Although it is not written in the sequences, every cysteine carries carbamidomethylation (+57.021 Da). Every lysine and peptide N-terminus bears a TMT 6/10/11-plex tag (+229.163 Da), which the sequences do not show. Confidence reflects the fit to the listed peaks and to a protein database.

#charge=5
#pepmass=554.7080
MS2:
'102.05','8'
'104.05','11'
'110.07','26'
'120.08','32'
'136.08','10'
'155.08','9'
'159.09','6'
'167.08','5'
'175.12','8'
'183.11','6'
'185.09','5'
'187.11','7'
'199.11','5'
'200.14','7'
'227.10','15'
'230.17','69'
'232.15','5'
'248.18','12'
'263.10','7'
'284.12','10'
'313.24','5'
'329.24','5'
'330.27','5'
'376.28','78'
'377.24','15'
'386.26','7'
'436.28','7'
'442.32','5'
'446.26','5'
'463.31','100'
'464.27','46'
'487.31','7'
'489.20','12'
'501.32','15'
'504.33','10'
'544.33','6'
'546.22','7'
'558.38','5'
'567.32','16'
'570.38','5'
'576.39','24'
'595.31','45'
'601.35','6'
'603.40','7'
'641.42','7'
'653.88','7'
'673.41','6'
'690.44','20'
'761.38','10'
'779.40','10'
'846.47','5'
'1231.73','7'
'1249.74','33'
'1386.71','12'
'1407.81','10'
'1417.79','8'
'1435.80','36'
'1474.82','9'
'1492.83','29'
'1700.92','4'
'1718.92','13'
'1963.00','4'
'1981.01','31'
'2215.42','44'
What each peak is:
376.28	y1 +K
463.31	y2 +S
576.39	y3 +L
690.44	y4 +N
377.24	b1 +F
464.27	b2 +S
595.31	b3 +M
779.40	b5 +PS
1249.74	b7 +LK
653.88	b8²⁺ +G
1435.80	b9 +E
1492.83	b10 +G
1718.92	b12 +PE
1981.01	b14 +FD
558.38	y3-H2O
673.41	y4-NH3
446.26	b2-H2O
761.38	b5-H2O
1231.73	b7-H2O
1417.79	b9-H2O
1474.82	b10-H2O
1700.92	b12-H2O
1963.00	b14-H2O
436.28	a2
567.32	a3
1407.81	a9
155.08	GP internal
167.08	PS-H2O internal
185.09	PS internal
199.11	PE-CO internal
227.10	PE internal
263.10	FD internal
284.12	EGP internal
489.20	PEFD internal
544.33	KGE internal
601.35	KGEG internal
102.05	imm E
104.05	imm M
120.08	imm F
230.17	intact tag
Candidates, best first:
* FSMPSLKGEGPEFDVNLSK (prob. 0.99)
Modified residues: only the fixed ones
Error: +0.3 ppm
Share of listed intensity explained: 77%
Protein's organism: Homo sapiens
Neutral mass: 2768.504 Da
Stretches of unproven order: P4-S5, L6-K7, P11-E12, F13-D14

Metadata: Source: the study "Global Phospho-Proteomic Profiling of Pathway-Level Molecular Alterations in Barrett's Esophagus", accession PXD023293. The sample comes from Homo sapiens. Conditions of this sample: material: esophageal biopsy; multiplexed: Barrett's esophagus, paired adjacent normal and non-Barrett's control biopsies. The peptides result from digestion with trypsin. Instrument: Q Exactive HF-X. Fragment peaks have been charge-reduced to 1+ wherever their charge could be determined.